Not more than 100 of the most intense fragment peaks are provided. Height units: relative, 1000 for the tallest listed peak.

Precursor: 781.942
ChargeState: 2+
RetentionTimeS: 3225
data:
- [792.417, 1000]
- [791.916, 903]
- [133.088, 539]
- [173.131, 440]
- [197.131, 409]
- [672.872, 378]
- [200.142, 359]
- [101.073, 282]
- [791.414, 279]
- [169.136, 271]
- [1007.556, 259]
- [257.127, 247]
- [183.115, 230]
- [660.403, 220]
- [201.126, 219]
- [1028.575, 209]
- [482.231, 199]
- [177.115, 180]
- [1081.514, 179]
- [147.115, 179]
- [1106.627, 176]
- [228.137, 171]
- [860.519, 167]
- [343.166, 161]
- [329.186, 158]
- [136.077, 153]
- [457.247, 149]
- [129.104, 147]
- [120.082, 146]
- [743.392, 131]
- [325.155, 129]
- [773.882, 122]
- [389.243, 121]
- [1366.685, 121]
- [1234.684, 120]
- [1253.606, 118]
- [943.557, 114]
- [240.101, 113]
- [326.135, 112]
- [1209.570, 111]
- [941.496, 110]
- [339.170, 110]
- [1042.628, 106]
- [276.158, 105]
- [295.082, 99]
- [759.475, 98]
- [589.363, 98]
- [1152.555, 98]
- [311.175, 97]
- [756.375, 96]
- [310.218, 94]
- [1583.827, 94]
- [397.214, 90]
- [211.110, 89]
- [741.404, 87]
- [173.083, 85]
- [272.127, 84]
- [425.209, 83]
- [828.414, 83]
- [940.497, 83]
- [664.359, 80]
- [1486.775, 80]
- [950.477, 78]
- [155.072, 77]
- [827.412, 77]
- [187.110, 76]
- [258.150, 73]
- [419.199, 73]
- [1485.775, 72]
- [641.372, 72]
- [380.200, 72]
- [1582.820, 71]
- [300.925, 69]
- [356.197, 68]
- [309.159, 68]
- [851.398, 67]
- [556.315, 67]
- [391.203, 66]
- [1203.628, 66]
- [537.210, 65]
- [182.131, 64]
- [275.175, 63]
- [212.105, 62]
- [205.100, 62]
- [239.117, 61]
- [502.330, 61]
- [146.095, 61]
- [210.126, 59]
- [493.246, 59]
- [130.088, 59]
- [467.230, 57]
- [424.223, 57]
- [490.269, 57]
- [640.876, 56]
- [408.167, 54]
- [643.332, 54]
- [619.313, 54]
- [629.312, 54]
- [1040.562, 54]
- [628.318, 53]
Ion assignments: 101.073 [imm Q] | 129.104 [y1-H2O] | 130.088 [y1-NH3] | 147.115 [y1] | 173.131 [a2] | 183.115 [b2-H2O] | 201.126 [b2] | 258.150 [y2-H2O] | 276.158 [y2] | 311.175 [b3-H2O] | 329.186 [b3] | 356.197 [internal VQQ] | 389.243 [y3] | 419.199 [internal M(ox)TVA] | 457.247 [b4] | 502.330 [y4] | 556.315 [b5] | 589.363 [y5] | 660.403 [y6] | 672.872 [y12-H2O 2+] | 759.475 [y7] | 860.519 [y8] | 943.557 [y9-CH4SO] | 1007.556 [y9] | 1042.628 [y10-CH4SO] | 1106.627 [y10] | 1234.684 [y11]
Candidate sequences:
  TVQQVM(ox)TVASLLEK [0.90]
Mods: oxidation on M6 | Elemental formula: C67H119N17O23S | Matched intensity: 30% | Cleavages seen: 12 of 13 | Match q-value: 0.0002 | Order not shown by the fragments: T1-V2
Likely also present: QVDVGFLPPNAYVLAHEQSGAK (3+, m/z 780.75): 228.137 [b2] | 275.175 [y3] | 343.166 [b3] | 490.269 [y5] | 619.313 [y6] | 756.375 [y7] | 827.412 [y8] | 940.497 [y9]

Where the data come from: Sample details: material: bacterial cells; medium: meat simulation medium; time: exponential growth phase. Protein cleavage by trypsin. Fragmentation was carried out by HCD, with Q Exactive HF-X as the instrument.